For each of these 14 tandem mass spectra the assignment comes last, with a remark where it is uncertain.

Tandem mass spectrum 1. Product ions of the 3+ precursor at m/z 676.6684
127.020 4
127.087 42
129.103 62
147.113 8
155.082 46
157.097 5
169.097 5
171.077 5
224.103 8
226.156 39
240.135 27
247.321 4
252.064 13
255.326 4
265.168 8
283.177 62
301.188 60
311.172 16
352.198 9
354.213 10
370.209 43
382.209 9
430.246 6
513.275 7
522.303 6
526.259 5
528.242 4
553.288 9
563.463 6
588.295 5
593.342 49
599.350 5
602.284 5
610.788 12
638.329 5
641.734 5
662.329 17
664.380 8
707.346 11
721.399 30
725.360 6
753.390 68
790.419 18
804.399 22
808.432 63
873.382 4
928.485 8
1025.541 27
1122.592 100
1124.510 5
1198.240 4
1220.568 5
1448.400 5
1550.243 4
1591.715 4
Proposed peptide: GPKPAAAAGSPPSNQTKS[+79.9663]PGK, fairly confident
Matched intensity: 76% | Order not fixed by the main ion series: G1-P2, P4-A6, P11-S18, P19-G20
Annotation: 127.087 (a2); 129.103 (y1-H2O); 147.113 (y1); 155.082 (b2); 169.097 (internal PA); 226.156 (internal PK); 240.135 (internal PAA); 265.168 (b3-H2O); 283.177 (b3); 301.188 (y3); 311.172 (internal PAAA); 352.198 (b9-H2O++); 370.209 (y4-H3PO4); 382.209 (internal PAAAA); 513.275 (y10-H3PO4++); 522.303 (b6); 528.242 (internal PSNQT); 593.342 (b7); 599.350 (y6-H3PO4); 610.788 (y11++); 664.380 (b8); 721.399 (b9); 790.419 (b10-H2O); 808.432 (b10); 928.485 (y9-H3PO4); 1025.541 (y10-H3PO4); 1122.592 (y11-H3PO4); 1220.568 (y11)

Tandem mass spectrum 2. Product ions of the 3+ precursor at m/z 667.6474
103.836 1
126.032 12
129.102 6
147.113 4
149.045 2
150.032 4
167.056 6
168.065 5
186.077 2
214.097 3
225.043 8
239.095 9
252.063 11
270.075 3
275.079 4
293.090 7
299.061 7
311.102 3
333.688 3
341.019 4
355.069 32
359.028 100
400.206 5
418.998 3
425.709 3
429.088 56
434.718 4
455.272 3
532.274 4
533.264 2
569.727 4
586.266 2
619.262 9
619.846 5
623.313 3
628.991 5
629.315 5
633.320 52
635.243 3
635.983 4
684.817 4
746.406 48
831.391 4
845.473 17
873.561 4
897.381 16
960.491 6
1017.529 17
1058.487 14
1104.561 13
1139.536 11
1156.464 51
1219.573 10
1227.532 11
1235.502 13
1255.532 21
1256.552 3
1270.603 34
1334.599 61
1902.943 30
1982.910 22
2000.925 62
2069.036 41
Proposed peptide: RKTS[+79.9663]QTDSGDVITQQEK, tentative; alternatively RKT[+79.9663]SQTDSGDVITQQEK, doubtful; alternatively RKTSQT[+79.9663]DSGDVITQQEK, doubtful
Localization is not certain.
Annotation (first sequence): 129.102 (y1-H2O); 147.113 (y1); 400.206 (b7-H3PO4++); 455.272 (b4-H3PO4); 532.274 (y4); 569.727 (b10-H2O++); 619.262 (b11-H2O++); 633.320 (y5); 684.817 (b12++); 746.406 (y6); 845.473 (y7); 897.381 (b7); 960.491 (y8); 1017.529 (y9); 1058.487 (b10-H3PO4); 1104.561 (y10); 1156.464 (b10); 1219.573 (y11); 1227.532 (a11); 1255.532 (b11); 2000.925 (precursor)

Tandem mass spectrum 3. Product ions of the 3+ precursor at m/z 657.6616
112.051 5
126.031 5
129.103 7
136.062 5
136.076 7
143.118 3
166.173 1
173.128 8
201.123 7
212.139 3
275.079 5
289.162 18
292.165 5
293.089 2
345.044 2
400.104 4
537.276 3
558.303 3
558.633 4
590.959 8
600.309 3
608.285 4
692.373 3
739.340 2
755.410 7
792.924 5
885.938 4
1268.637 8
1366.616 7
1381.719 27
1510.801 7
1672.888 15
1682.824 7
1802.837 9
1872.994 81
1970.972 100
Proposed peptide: SLYKISS[+79.9663]AGVERPVDNR, tentative; alternatively SLYKIS[+79.9663]SAGVERPVDNR, tentative
Localization is not certain.
Annotation (first sequence): 136.076 (imm. Y); 173.128 (a2); 201.123 (b2); 289.162 (y2); 590.959 (y15+++); 600.309 (y5); 608.285 (b11++); 755.410 (y14-H3PO4++); 792.924 (b15-H3PO4++); 885.938 (y15++); 1268.637 (y12-H3PO4); 1366.616 (y12); 1381.719 (y13-H3PO4); 1672.888 (y15-H3PO4); 1682.824 (b15); 1970.972 (precursor)

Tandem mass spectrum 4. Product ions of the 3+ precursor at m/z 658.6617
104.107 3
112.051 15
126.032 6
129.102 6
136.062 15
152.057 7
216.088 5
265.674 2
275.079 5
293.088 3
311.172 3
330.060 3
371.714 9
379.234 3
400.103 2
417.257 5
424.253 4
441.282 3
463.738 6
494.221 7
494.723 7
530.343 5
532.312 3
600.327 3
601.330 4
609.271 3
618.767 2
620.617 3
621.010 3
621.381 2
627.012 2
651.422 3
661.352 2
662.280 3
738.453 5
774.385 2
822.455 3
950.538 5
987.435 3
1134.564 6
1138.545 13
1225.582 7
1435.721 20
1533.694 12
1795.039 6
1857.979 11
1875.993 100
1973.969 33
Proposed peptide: KALQPISPDDS[+79.9663]PDLGGRK, fairly confident
Matched intensity: 37% | Order not fixed by the main ion series: K1-Q4, P5-I6, P8-D9, D10-S11, P12-D13, G15-K18
Annotation: 129.102 (y1-H2O); 265.674 (y5++); 371.714 (y7++); 417.257 (y4); 424.253 (b4-NH3); 441.282 (b4); 463.738 (y9-H3PO4++); 530.343 (y5); 618.767 (y11++); 651.422 (b6); 662.280 (y12++); 738.453 (b7); 950.538 (b9); 1138.545 (y11-H3PO4); 1225.582 (y12-H3PO4); 1435.721 (y14-H3PO4); 1533.694 (y14); 1973.969 (precursor)

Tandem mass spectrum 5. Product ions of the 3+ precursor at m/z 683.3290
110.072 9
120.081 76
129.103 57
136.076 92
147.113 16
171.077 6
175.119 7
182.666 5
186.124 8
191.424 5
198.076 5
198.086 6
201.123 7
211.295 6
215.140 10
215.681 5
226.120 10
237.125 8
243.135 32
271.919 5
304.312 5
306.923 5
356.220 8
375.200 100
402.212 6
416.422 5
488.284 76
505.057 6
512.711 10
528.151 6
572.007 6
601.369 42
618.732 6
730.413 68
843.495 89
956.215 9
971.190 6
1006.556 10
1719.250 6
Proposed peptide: FGKS[+79.9663]PTENTYLELIGGNK, leaning; alternatively FGKSPT[+79.9663]ENTYLELIGGNK, doubtful
Localization is not certain.
Annotation (first sequence): 120.081 (imm. F); 129.103 (y1-H2O); 136.076 (imm. Y); 147.113 (y1); 186.124 (internal GK); 215.140 (internal LE-CO); 243.135 (internal LE); 356.220 (internal LEL); 375.200 (y4); 402.212 (b4-H3PO4); 488.284 (y5); 512.711 (b9-H2O++); 601.369 (y6); 730.413 (y7); 843.495 (y8); 1006.556 (y9)

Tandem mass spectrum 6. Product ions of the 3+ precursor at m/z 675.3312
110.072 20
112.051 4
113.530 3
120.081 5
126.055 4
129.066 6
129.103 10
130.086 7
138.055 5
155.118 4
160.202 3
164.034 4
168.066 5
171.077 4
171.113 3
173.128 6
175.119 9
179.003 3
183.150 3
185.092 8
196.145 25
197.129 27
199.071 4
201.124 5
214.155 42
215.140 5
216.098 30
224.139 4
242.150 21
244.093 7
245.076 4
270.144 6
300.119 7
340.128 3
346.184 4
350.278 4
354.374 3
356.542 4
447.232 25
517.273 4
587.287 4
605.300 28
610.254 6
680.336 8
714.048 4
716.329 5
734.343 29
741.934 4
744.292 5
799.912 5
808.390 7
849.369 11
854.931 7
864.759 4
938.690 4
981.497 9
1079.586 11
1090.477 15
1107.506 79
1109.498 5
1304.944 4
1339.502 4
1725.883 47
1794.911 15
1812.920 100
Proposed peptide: ISQLRPSIS[+79.9663]LDEGTTGNR, leaning; alternatively ISQLRPS[+79.9663]ISLDEGTTGNR, doubtful
Localization is not certain.
Annotation (first sequence): 173.128 (a2); 175.119 (y1); 201.124 (b2); 346.184 (y3); 447.232 (y4); 587.287 (y6-H2O); 605.300 (y6); 716.329 (y7-H2O); 734.343 (y7); 849.369 (y8); 1725.883 (y16-H3PO4); 1812.920 (y17-H3PO4)

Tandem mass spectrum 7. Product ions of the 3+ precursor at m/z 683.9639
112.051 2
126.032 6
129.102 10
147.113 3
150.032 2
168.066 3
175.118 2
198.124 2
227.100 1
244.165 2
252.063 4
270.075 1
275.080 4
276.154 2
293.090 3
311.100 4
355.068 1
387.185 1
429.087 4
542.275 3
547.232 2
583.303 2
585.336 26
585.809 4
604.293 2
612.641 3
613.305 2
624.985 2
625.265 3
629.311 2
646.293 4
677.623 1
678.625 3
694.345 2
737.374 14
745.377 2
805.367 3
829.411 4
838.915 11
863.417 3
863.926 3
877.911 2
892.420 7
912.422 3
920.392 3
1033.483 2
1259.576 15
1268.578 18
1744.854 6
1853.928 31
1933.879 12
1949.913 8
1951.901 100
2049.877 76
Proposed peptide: KS[+79.9663]S[+79.9663]VTKPELDNSAQEEK, tentative; alternatively KS[+79.9663]SVT[+79.9663]KPELDNSAQEEK, doubtful; alternatively KSS[+79.9663]VT[+79.9663]KPELDNSAQEEK, doubtful
Localization is not certain.
Annotation (first sequence): 129.102 (y1-H2O); 147.113 (y1); 198.124 (b2-H3PO4); 276.154 (y2); 387.185 (y3-H2O); 604.293 (y5); 694.345 (y12++); 805.367 (y7); 877.911 (y15++); 912.422 (y16-H3PO4++); 920.392 (y8); 1033.483 (y9); 1259.576 (y11); 2049.877 (precursor)

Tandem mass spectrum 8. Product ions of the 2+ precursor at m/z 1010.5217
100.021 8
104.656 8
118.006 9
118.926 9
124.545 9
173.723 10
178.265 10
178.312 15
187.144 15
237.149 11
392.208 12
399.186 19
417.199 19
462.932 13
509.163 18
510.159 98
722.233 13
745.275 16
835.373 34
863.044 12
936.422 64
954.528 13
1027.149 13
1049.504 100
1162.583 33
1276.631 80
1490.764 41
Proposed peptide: TLSDITLNLLTTMAENNR, fairly confident
Matched intensity: 58% | Order not fixed by the main ion series: T1-D4, T6-L7, T12-R18
Annotation: 187.144 (a2); 399.186 (b4-H2O); 417.199 (b4); 835.373 (y7); 936.422 (y8); 1049.504 (y9); 1162.583 (y10); 1276.631 (y11); 1490.764 (y13)

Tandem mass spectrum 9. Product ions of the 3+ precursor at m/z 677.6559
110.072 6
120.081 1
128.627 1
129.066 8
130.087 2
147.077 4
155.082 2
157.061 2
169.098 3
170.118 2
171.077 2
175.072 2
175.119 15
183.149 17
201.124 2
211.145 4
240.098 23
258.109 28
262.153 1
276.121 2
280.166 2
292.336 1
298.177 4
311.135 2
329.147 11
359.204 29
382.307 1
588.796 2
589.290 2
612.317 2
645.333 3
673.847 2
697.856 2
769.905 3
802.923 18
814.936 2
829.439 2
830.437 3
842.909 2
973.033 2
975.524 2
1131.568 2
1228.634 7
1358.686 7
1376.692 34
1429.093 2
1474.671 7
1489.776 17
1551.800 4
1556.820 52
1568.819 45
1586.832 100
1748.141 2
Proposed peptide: SSTAPLSLSYSARPSS[+79.9663]PSR, leaning; alternatively SSTAPLSLSYSARPS[+79.9663]SPSR, doubtful; alternatively SSTAPLSLS[+79.9663]YSARPSSPSR, doubtful
Localization is not certain.
Annotation (first sequence): 147.077 (a2); 157.061 (b2-H2O); 169.098 (internal AP); 175.072 (b2); 175.119 (y1); 183.149 (internal PL-CO); 201.124 (internal LS); 211.145 (internal PL); 258.109 (b3-H2O); 262.153 (y2); 276.121 (b3); 280.166 (internal PLS-H2O); 298.177 (internal PLS); 329.147 (b4-H2O); 359.204 (y3); 588.796 (y11-H3PO4++); 612.317 (y6-H3PO4); 645.333 (y12-H3PO4++); 829.439 (y16-H3PO4++); 842.909 (y15++); 1376.692 (y13-H3PO4); 1474.671 (y13); 1489.776 (y14-H3PO4); 1586.832 (y15-H3PO4)

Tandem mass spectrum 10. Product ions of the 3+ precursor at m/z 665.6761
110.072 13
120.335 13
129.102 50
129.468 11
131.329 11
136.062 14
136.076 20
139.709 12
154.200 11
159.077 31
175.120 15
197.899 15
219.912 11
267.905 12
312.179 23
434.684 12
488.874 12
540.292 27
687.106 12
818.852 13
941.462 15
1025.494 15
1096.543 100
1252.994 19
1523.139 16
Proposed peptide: ASQEEILKAEENIVEHR, fairly confident
Matched intensity: 41% | Order not fixed by the main ion series: A1-S2, Q3-K8, A9-I13, V14-E15
Annotation: 110.072 (imm. H); 159.077 (b2); 175.120 (y1); 312.179 (y2); 540.292 (y4); 1096.543 (y9)

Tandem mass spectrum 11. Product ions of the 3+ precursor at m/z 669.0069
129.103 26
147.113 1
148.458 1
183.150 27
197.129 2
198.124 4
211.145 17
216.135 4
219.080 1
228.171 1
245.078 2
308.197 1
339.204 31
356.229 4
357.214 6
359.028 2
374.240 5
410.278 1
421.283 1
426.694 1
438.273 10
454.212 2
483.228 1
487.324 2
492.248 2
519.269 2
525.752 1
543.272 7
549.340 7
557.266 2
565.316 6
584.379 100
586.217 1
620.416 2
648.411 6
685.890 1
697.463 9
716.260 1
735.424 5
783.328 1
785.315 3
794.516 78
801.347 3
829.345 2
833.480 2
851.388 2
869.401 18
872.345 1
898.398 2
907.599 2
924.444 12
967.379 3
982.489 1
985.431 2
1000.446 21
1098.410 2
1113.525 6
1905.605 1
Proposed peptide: KSPS[+79.9663]KDEDMLPLPLQVK, leaning; alternatively KS[+79.9663]PSKDEDMLPLPLQVK, doubtful
Localization is not certain.
Annotation (first sequence): 129.103 (y1-H2O); 147.113 (y1); 183.150 (internal LP-CO); 198.124 (b2-H2O); 211.145 (internal LP); 216.135 (b2); 228.171 (y2-H2O); 245.078 (internal DE); 308.197 (internal PLP); 339.204 (internal PLQ); 356.229 (y3-H2O); 357.214 (y3-NH3); 374.240 (y3); 421.283 (internal LPLP); 438.273 (internal PLQV); 487.324 (y4); 549.340 (internal PLPLQ); 557.266 (b10-H3PO4++); 584.379 (y5); 648.411 (internal PLPLQV); 697.463 (y6); 794.516 (y7); 869.401 (b8-H3PO4); 907.599 (y8); 967.379 (b8); 1000.446 (b9-H3PO4); 1098.410 (b9); 1113.525 (b10-H3PO4)

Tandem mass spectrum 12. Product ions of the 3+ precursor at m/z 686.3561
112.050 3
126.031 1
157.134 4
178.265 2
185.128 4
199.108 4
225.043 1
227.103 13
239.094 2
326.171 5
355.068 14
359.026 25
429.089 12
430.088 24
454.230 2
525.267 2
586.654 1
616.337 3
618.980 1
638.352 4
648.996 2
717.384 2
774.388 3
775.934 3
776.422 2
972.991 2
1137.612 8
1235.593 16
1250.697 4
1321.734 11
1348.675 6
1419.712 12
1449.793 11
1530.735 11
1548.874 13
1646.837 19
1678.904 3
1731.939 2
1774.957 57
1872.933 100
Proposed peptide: IAPEVQALPSVRPTS[+79.9663]QAGR, tentative; alternatively IAPEVQALPS[+79.9663]VRPTSQAGR, doubtful; alternatively IAPEVQALPSVRPT[+79.9663]SQAGR, doubtful
Localization is not certain.
Annotation (first sequence): 157.134 (a2); 185.128 (b2); 199.108 (internal PT); 227.103 (internal PE); 326.171 (internal PEV); 454.230 (internal PEVQ); 525.267 (internal PEVQA); 638.352 (b6); 774.388 (y14++); 1137.612 (y11-H3PO4); 1235.593 (y11); 1250.697 (y12-H3PO4); 1321.734 (y13-H3PO4); 1348.675 (y12); 1419.712 (y13); 1449.793 (y14-H3PO4); 1530.735 (y14-NH3); 1548.874 (y15-H3PO4); 1646.837 (y15); 1774.957 (y17-H3PO4); 1872.933 (y17)

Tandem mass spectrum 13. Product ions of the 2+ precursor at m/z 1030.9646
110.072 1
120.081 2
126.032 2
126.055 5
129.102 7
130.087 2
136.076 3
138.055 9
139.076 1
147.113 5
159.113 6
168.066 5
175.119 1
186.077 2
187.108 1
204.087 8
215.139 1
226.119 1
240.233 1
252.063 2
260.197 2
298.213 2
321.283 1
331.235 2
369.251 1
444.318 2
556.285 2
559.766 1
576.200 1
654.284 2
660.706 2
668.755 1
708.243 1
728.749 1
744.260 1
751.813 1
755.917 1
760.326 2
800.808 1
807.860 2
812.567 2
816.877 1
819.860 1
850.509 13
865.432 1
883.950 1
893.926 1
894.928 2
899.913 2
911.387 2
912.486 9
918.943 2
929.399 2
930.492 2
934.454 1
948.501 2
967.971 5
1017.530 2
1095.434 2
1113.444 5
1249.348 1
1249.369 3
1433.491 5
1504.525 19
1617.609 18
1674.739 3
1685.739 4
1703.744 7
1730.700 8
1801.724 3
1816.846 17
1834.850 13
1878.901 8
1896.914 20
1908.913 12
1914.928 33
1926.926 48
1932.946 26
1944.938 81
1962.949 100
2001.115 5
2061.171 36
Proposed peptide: S[+79.9663]SPSRDQES[+79.9663]DALALLALK, doubtful; alternatively S[+79.9663]S[+79.9663]PSRDQESDALALLALK, doubtful; alternatively SS[+79.9663]PSRDQES[+79.9663]DALALLALK, doubtful; alternatively S[+79.9663]SPS[+79.9663]RDQESDALALLALK, doubtful
Localization is not certain.
Annotation (first sequence): 129.102 (y1-H2O); 130.087 (y1-NH3); 147.113 (y1); 260.197 (y2); 331.235 (y3); 444.318 (y4); 576.200 (b10-H3PO4++); 660.706 (b11++); 708.243 (b12-H2O++); 744.260 (b13-NH3++); 760.326 (b14-H3PO4++); 800.808 (b14-NH3++); 812.567 (y8); 816.877 (b15-H3PO4++); 1249.369 (b10); 1433.491 (b12); 1504.525 (b13); 1617.609 (b14); 1703.744 (b16-H3PO4); 1730.700 (b15); 1801.724 (b16); 1816.846 (b17-H3PO4)

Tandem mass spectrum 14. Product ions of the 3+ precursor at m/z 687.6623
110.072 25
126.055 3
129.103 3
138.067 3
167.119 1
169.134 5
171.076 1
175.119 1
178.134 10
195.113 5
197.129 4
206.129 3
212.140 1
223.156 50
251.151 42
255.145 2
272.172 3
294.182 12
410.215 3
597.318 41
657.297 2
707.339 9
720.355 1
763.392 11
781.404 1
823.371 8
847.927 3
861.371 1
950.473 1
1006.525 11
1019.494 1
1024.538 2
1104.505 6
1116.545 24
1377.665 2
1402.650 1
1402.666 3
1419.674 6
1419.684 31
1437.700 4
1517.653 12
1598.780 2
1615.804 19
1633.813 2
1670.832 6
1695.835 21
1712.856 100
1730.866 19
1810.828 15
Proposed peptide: HLPPVPSNDSRPS[+79.9663]PPMPR, fairly confident
Matched intensity: 74% | Order not fixed by the main ion series: H1-L2, P3-V5, P6-D9, S10-R11, P12-S13, P14-M16
Annotation: 110.072 (imm. H); 167.119 (internal PP-CO); 169.134 (internal PV-CO); 175.119 (y1); 195.113 (internal PP); 197.129 (internal PV); 223.156 (a2); 251.151 (b2); 255.145 (y2-NH3); 272.172 (y2); 294.182 (internal PPV); 597.318 (y5); 657.297 (internal PSNDSR); 763.392 (y7-H3PO4); 861.371 (y7); 1006.525 (y9-H3PO4); 1104.505 (y9); 1419.684 (y13-H3PO4); 1517.653 (y13); 1615.804 (y15-H3PO4); 1712.856 (y16-H3PO4); 1810.828 (y16)

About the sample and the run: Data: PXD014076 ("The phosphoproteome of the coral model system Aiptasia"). The sample was taken from Exaiptasia diaphana. The enzyme used for digestion was trypsin. Fragment m/z values are singly charged equivalents where a charge could be assigned, and as recorded otherwise.